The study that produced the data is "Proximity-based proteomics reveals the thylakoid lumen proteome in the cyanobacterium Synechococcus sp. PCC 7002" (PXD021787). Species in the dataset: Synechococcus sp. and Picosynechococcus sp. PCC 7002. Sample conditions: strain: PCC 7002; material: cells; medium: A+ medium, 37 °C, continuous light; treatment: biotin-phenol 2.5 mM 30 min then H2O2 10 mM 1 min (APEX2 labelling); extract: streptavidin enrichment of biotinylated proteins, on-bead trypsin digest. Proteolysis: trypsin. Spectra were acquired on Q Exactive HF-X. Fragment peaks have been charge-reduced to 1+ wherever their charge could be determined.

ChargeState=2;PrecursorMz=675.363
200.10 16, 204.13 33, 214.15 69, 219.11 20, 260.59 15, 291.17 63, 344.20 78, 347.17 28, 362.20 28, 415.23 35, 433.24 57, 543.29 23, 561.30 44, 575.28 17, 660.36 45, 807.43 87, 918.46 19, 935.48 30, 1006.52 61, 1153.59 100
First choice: PVFAQFVQAASGK
ID confidence: 0.99
Intensity explained: 88%; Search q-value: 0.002
Annotated peaks: 1153.59 -> y11, 807.43 -> y8, 344.20 -> b3, 291.17 -> y3, 1006.52 -> y10, 433.24 -> y5, 660.36 -> y7, 561.30 -> y6, 415.23 -> b4, 204.13 -> y2, 935.48 -> y9, 362.20 -> y4, 347.17 -> int(FAQ), 543.29 -> b5, 219.11 -> int(FA), 918.46 -> y9-NH3, 200.10 -> int(AQ)